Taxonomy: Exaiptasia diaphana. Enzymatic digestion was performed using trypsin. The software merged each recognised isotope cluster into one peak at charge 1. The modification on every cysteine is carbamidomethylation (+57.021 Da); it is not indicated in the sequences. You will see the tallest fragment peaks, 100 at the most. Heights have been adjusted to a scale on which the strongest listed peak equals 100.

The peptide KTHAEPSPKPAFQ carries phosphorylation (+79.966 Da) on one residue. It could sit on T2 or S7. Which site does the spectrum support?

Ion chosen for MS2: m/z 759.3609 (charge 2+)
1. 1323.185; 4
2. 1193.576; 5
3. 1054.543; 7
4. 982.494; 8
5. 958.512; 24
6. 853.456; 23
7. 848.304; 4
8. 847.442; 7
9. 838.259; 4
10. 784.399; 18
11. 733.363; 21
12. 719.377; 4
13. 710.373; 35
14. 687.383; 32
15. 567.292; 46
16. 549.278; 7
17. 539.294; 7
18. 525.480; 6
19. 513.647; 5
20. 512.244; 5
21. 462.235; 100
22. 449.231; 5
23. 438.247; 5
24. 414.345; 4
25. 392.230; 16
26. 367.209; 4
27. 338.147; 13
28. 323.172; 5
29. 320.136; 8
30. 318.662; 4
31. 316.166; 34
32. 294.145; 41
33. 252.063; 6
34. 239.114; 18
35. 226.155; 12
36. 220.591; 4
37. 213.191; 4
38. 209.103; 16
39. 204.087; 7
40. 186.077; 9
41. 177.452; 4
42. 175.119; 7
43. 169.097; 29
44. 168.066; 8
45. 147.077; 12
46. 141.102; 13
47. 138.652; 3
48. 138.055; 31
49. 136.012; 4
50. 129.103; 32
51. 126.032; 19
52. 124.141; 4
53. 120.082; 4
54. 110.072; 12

The fragment evidence, b3 at 367.209, b4 at 438.247 and b5 at 567.292, agrees with S7 but not with T2. The modified residue is S7: KTHAEPS(ph)PKPAFQ.

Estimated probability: 99%
Annotation: 147.077 y1, 294.145 y2, 462.235 y4, 687.383 y6, 367.209 b3, 438.247 b4, 567.292 b5, 853.456 y8-H3PO4, 982.494 y9-H3PO4, 549.278 b5-H2O, 733.363 b7-H3PO4, 958.512 b9-H3PO4, 539.294 a5, 710.373 precursor-H3PO4++, 141.102 PA-CO internal, 169.097 PA internal, 209.103 HA internal, 226.155 PK internal, 239.114 TH internal, 316.166 PAF internal, 320.136 HAE-H2O internal, 338.147 HAE internal, 110.072 immonium H, 120.082 immonium F